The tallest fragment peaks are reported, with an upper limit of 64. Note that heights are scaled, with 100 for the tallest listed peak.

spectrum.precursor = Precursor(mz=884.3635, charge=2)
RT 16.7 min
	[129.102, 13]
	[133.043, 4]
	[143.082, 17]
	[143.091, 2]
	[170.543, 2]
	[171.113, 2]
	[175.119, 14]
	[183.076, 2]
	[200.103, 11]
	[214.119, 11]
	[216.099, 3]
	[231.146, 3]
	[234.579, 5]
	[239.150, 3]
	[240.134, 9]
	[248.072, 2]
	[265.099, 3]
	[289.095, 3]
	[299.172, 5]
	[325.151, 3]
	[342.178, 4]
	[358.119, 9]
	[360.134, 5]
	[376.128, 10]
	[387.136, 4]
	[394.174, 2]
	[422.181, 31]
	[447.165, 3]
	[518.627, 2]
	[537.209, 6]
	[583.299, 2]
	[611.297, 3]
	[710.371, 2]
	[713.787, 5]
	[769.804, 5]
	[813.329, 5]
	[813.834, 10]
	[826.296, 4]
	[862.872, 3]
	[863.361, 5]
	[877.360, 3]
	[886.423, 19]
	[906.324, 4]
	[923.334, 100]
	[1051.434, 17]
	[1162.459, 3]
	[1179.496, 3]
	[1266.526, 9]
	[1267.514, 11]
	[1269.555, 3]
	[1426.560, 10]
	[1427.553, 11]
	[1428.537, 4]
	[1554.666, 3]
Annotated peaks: 175.119 y1, 422.181 y3, 537.209 y4, 826.296 y6, 923.334 y7, 1051.434 y8, 1179.496 y9, 1266.526 y10, 1426.560 y11, 713.787 y11(2+), 813.329 y13(2+), 143.082 b1, 214.119 b2, 342.178 b3, 906.324 y7-NH3, 1162.459 y9-NH3, 325.151 b3-NH3, 200.103 int AQ, 216.099 int SQ, 248.072 int C[+57.0215]S, 289.095 int QC[+57.0215], 358.119 int QC[+57.0215]S-H2O, 360.134 int AQC[+57.0215], 376.128 int QC[+57.0215]S, 387.136 int PC[+57.0215]E, 447.165 int AQC[+57.0215]S, 133.043 imm C(cam), 1427.553 y11 M+1
Best hit: [+43.0058]-VAQC[+57.0215]SQKPC[+57.0215]EDSC[+57.0215]R (0.99)
Modifications: carbamylation on the N-terminus, carbamidomethylation on C4, carbamidomethylation on C9 and carbamidomethylation on C13; Intensity explained: 71%; Protein's organism: Homo sapiens; Neutral mass: 1766.712 Da; Order not fixed by the main ion series: C9-E10, S12-C13

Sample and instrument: Sample organism: Homo sapiens. Recorded for this sample: material: lung tissue; clinical group: adjacent non-tumor lung; method: label-free LC-MS/MS, Q Exactive, basic reversed-phase fractionation; fraction: bRPLC fraction 09. Digestion was done with trypsin. Fragmented by HCD.